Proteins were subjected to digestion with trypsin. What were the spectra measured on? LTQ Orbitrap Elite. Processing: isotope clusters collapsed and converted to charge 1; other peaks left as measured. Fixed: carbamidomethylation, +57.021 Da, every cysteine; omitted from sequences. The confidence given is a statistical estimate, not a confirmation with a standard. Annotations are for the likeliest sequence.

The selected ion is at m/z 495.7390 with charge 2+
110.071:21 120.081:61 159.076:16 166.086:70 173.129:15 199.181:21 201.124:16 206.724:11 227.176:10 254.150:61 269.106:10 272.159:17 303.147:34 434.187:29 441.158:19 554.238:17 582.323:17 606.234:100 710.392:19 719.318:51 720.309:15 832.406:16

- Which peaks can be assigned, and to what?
  166.09 (y1), 303.15 (y2), 434.19 (y3), 606.23 (y5), 719.32 (y6), 832.41 (y7), 159.08 (b2), 272.16 (b3), 254.15 (b3-H2O), 173.13 (internal SL-CO), 199.18 (internal LL-CO), 201.12 (internal SL), 227.18 (internal LL), 269.11 (internal MH), 441.16 (internal GDMH), 110.07 (imm(H)), 120.08 (imm(F))

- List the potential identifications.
  ASLLGDMHF, probability 99%

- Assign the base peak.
  That peak, m/z 606.234, is y5: the last 5 residues (GDMHF), charge 1+.

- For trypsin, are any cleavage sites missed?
  There are none.

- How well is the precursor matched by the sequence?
  The m/z calculates to 495.7393, so the error is -0.6 ppm.